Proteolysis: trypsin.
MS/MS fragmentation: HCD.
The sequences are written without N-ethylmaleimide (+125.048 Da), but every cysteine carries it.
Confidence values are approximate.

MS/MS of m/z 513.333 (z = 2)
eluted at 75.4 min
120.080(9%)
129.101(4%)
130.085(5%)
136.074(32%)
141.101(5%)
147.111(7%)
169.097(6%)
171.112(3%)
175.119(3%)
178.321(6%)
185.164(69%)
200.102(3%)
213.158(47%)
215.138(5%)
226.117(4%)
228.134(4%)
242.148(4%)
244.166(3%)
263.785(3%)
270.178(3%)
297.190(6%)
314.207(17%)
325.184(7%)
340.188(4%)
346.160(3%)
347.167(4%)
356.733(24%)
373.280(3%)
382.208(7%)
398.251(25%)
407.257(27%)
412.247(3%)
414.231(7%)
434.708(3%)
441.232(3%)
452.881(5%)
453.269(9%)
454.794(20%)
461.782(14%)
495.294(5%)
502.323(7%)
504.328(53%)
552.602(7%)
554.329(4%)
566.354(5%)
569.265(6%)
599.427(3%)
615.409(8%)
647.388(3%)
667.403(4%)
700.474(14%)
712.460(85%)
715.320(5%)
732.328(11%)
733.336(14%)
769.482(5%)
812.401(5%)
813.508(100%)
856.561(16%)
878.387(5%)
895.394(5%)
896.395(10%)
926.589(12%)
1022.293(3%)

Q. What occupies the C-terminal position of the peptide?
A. The residue is lysine (K).

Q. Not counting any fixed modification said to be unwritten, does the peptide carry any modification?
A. None.

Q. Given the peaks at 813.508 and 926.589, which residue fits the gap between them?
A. The distance between the peaks is 113.081, which fits the residue mass of leucine or isoleucine (L/I), 113.084.

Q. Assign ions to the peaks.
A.
y1-H2O 129.10
y1-NH3 130.09
y1 147.11
a2 185.16
b2 213.16
int(LT) 215.14
b3 314.21
int(PIE) 340.19
y6²⁺ 356.73
y3 373.28
y7-H2O²⁺ 398.25
y7²⁺ 407.26
int(TPIE) 441.23
int(PIEL) 453.27
y8-H2O²⁺ 454.79
y4 502.32
p-H2O²⁺ 504.33
int(PIELI) 566.35
y5 615.41
y6 712.46
y7 813.51
y8 926.59

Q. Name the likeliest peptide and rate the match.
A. VLTPIELIK (0.99)

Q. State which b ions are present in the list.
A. b2 and b3.

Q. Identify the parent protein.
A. RHTO0S06e08042g1_1 (RHTO0S_06e08042g, A0A061B2R3, Rhodotorula toruloides), residues 143 to 151; the same sequence is also encoded elsewhere (other genes: 3).

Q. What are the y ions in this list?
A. y1, y3, y4, y5, y6, y7 and y8.